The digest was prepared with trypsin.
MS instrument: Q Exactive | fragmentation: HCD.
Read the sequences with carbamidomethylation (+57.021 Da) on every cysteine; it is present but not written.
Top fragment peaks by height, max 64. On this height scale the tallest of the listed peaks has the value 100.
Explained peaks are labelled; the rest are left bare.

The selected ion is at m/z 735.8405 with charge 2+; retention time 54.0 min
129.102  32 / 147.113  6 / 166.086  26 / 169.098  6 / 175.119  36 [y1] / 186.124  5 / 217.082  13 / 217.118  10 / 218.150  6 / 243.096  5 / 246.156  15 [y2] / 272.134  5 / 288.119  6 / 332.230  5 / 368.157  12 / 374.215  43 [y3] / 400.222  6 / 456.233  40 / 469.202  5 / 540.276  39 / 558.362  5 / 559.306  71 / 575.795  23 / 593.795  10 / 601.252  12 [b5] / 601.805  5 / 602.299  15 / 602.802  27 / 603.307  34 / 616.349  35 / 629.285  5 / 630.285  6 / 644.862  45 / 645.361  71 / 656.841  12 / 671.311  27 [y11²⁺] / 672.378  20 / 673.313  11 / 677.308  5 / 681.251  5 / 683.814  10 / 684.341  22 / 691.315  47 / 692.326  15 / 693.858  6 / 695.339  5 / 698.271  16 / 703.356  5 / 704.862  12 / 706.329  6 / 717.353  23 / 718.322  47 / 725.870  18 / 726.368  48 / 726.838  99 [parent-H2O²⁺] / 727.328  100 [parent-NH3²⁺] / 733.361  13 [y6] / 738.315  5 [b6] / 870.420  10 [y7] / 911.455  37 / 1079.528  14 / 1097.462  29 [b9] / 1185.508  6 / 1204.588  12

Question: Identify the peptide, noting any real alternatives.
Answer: EREGEHPFDQAR
Estimated probability: 0.99

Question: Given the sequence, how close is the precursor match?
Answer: The calculated value is m/z 735.8397, and the resulting error is +1.2 ppm.

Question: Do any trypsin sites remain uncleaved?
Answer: 1 in total, after R2.